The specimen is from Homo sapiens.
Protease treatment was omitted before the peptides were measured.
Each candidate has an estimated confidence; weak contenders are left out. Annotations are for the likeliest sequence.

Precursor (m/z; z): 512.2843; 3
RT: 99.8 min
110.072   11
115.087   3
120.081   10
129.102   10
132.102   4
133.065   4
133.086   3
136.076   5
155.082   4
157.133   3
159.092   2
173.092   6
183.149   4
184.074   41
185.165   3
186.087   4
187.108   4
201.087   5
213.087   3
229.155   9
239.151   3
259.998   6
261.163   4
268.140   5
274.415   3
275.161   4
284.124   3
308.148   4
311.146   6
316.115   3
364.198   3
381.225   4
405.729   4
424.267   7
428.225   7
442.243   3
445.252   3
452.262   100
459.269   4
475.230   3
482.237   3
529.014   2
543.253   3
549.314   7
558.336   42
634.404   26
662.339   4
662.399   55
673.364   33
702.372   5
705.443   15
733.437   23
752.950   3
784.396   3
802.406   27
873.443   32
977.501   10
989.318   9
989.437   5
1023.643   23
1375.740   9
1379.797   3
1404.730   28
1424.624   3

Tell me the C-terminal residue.
Residue: leucine or isoleucine (L/I).

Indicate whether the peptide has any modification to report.
Yes, the following: cyclisation to pyroglutamate on the N-terminus.

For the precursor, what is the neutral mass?
A neutral mass of 1533.831 Da follows from (m/z − 1.00728) × 3.

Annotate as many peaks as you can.
132.102 y1; 459.269 y4; 558.336 y5; 673.364 y6; 802.406 y7; 873.443 y8; 268.140 b2; 381.225 b3; 452.262 b4; 549.314 b5; 275.161 b5²⁺; 662.399 b6; 733.437 b7; 977.501 b9; 702.372 b13²⁺; 442.243 y4-NH3; 784.396 y7-H2O; 364.198 b3-NH3; 424.267 a4; 634.404 a6; 705.443 a7; 173.092 int(AE-CO); 201.087 int(AE); 316.115 int(AED); 428.225 int(DVRG)

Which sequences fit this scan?
(pyro)-QRLAPLAEDVRGNL, 99%

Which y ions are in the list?
y1, y4, y5, y6, y7 and y8.

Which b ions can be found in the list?
b2, b3, b4, b5, b6, b7, b9 and b13.

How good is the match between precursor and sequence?
Compared with the calculated m/z (512.2827), the error amounts to +3.1 ppm.